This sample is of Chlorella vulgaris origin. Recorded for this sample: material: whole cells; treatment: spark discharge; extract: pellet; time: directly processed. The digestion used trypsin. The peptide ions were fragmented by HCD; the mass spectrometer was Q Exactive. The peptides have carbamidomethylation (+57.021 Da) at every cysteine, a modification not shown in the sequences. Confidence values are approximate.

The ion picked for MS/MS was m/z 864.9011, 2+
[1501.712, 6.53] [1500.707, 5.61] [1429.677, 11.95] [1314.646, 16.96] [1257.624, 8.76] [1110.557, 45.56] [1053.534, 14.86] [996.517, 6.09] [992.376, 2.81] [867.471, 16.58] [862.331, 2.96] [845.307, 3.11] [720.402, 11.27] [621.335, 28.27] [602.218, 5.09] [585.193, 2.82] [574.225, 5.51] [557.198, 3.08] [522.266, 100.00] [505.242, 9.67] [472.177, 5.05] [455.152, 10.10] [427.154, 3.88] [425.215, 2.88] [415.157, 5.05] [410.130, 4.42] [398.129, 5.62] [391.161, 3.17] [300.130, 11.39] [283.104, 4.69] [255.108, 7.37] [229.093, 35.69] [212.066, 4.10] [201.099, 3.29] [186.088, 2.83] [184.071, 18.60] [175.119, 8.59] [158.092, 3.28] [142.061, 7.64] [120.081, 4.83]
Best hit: no peptide assigned